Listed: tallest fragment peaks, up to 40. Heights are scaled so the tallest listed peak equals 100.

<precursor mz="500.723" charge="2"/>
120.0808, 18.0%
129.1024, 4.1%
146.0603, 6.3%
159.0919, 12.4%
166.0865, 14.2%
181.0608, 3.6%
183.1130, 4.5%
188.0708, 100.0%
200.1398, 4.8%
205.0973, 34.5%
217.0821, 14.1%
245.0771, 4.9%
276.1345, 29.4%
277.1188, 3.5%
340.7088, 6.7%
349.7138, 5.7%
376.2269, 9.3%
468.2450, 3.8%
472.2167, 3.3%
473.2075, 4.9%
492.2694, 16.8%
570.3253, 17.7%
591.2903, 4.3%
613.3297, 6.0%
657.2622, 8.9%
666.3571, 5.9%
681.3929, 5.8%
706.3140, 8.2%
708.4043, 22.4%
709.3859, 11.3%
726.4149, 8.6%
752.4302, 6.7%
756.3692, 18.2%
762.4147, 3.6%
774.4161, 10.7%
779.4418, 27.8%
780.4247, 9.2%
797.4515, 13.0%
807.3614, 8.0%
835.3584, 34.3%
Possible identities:
1. DEARFSEF (confident, 98%)
PTMs: none; Monoisotopic mass: 999.4298 Da; Backbone bonds with an ion: 4 of 7; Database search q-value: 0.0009; Taxon: Homo sapiens; Measured neutral mass: 999.431 Da
Annotated peaks:
120.0808,imm F
166.0865,y1+
217.0821,a2+
245.0771,b2+
277.1188,y2-H2O+
472.2167,b4+
706.3140,b6+
756.3692,y6+
807.3614,a7+
835.3584,b7+
Probably mixed in: QVKEAGIAW (2+), giving y1+ 205.0973, y2+ 276.1345, b6+ 613.3297, b7+ 726.4149, y7+ 774.4161, b8+ 797.4515

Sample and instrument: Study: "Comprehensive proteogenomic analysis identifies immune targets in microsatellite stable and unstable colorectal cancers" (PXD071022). Organism(s): Homo sapiens. Sample details: material: primary tumor tissue (large intestine); clinical group: colorectal adenocarcinoma; extract: HLA class I peptides (W6/32 immunoprecipitation). Protease: none. The mass spectrometer used for acquisition was Orbitrap Ascend.